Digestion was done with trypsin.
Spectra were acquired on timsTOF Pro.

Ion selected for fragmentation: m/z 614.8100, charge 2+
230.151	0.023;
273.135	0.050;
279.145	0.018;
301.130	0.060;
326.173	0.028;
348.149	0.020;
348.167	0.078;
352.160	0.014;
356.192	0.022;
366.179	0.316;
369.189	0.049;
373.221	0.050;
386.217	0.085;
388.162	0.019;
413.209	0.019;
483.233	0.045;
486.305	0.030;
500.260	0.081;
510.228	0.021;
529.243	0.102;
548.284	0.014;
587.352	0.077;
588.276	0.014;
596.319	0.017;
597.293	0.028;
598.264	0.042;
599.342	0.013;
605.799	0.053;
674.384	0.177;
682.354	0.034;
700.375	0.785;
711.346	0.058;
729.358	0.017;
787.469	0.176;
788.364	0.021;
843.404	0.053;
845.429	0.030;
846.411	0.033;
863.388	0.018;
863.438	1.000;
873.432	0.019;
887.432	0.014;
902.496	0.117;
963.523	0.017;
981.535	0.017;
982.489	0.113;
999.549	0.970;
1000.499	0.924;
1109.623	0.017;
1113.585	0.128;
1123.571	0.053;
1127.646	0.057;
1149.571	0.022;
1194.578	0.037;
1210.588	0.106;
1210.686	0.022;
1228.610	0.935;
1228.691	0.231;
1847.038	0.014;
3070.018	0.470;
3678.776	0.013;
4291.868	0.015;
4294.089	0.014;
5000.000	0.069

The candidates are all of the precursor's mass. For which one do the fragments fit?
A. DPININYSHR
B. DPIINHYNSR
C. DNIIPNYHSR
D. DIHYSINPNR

D fits best. Count the b and y ions that match: 2 for A, 2 for B, 2 for C and 10 for D.

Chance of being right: 99%
Marked peaks:
- y3, 386.217
- y4, 500.260
- y6, 700.375
- y7, 863.438
- y8, 1000.499
- y9, 1113.585
- b3, 366.179
- b4, 529.243
- b6, 729.358
- b7, 843.404
- y3-NH3, 369.189
- y4-NH3, 483.233
- y5-NH3, 596.319
- y7-H2O, 845.429
- y7-NH3, 846.411
- y8-H2O, 982.489
- b3-H2O, 348.167
- b5-H2O, 598.264
- b6-H2O, 711.346
- p-H2O²⁺, 605.799
- p, 1228.610
- int HY-CO, 273.135
- int HY, 301.130
- int HYS, 388.162
Apparently also in the isolation window: TKPDLSTLPTR/2 at m/z 614.85, with b2 230.151, y3 373.221, y4 486.305, y5 587.352, y6 674.384, y7 787.469, y8 902.496, y9 999.549, y10 1127.646